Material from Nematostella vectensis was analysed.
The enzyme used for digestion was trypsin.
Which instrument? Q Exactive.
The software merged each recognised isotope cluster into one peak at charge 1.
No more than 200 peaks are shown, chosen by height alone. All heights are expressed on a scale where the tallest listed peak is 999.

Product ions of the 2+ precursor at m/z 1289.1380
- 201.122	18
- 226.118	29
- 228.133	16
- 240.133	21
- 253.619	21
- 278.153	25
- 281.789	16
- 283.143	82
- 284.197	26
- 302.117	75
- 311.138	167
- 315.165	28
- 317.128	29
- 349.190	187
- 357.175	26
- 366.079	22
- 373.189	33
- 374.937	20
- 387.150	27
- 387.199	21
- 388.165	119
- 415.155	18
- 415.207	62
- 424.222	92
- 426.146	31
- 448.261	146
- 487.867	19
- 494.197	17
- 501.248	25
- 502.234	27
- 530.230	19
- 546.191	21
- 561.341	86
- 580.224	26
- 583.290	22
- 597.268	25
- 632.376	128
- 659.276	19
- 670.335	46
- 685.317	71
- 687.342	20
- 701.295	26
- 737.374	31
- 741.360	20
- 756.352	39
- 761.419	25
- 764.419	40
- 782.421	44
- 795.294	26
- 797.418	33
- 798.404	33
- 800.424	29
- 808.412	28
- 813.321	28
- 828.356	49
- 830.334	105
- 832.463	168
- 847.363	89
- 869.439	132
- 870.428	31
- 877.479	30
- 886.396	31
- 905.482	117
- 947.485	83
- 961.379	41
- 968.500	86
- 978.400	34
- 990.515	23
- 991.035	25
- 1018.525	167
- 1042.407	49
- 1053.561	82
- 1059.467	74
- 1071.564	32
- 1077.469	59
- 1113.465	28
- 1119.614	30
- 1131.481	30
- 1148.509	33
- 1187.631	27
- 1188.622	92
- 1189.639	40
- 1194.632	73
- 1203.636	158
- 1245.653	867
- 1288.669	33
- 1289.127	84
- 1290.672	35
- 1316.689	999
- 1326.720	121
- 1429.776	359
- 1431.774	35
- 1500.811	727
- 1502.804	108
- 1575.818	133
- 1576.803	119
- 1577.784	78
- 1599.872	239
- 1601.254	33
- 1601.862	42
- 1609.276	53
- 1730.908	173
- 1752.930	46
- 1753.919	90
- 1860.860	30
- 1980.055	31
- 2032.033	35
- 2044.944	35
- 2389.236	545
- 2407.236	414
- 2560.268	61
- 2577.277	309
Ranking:
1) MTSLNGNEMVAIAGGLADAEALVAMK (99%)
Formula: C108H185N29O37S3 | Calculated mass: 2576.2648 Da | Error: -1.3 ppm | Share of listed intensity explained: 55% | Bond coverage: 16 of 25 | From protein: NADH-ubiquinone oxidoreductase 75 kDa subunit, mitochondrial (NEMVEDRAFT_v1g226219, A7RI03)
Explained peaks: internal SL (201.122) | internal LN (228.133) | y2 (278.153) | internal VAI (284.197) | b3-H2O (302.117) | internal SLN (315.165) | y3 (349.190) | internal GLAD (357.175) | internal ADAE (387.150) | internal NGNE (415.155) | b4-H2O (415.207) | y4 (448.261) | b5-NH3 (530.230) | y5 (561.341) | y6 (632.376) | b7-NH3 (701.295) | y7 (761.419) | b8-NH3 (830.334) | y8 (832.463) | b8 (847.363) | y9 (947.485) | b9-NH3 (961.379) | b9 (978.400) | y10 (1018.525) | b10-H2O (1059.467) | b10 (1077.469) | b11-NH3 (1131.481) | b11 (1148.509) | y12 (1188.622) | y13 (1245.653) | y14 (1316.689) | y15 (1429.776) | y16 (1500.811) | y17 (1599.872) | y18 (1730.908) | precursor (2577.277)